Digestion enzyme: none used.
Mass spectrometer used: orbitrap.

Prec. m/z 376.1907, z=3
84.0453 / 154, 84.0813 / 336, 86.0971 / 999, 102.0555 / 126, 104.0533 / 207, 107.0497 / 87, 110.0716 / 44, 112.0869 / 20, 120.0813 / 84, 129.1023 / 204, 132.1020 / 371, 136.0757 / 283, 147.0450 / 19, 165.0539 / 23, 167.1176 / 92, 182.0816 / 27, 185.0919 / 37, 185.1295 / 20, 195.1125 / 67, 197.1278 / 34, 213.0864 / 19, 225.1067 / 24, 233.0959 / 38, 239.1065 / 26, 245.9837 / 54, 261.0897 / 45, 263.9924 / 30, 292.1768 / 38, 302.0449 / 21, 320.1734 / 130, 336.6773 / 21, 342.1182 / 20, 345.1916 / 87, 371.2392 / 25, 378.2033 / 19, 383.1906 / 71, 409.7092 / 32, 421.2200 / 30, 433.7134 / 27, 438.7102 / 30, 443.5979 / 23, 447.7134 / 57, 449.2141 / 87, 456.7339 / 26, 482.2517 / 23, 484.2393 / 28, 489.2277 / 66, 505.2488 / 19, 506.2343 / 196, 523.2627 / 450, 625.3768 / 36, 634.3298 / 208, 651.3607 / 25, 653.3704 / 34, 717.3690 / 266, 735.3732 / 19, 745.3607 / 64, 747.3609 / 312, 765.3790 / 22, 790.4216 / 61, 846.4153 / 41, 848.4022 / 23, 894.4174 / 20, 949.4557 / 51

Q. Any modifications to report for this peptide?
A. No modification to report.

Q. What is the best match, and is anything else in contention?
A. RYEGKMETL (99%)

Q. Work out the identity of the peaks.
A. 84.0453 -> E-H2O immonium, 84.0813 -> K-NH3 immonium, 86.0971 -> L/I immonium, 102.0555 -> E immonium, 104.0533 -> M immonium, 112.0869 -> R-NH3 immonium, 132.1020 -> y1, 136.0757 -> Y immonium, 225.1067 -> b3^2+, 233.0959 -> int(ME-CO), 261.0897 -> int(ME), 292.1768 -> a2, 320.1734 -> b2, 383.1906 -> b6^2+, 421.2200 -> a3, 438.7102 -> b7-H2O^2+, 447.7134 -> b7^2+, 449.2141 -> b3, 489.2277 -> b8-H2O^2+, 506.2343 -> b4, 634.3298 -> b5, 747.3609 -> b6-H2O, 765.3790 -> b6, 894.4174 -> b7

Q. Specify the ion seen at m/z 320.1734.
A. m/z 320.1734 corresponds to b2, i.e. the first 2 residues (RY), charge 1+.

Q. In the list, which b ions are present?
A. b2, b3, b4, b5, b6 and b7.

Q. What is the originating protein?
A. E3 ubiquitin-protein ligase CBL (CBL, P22681), residues 101 to 109.

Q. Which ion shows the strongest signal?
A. m/z 86.0971 is labelled L/I immonium, which refers to the immonium ion of leucine or isoleucine.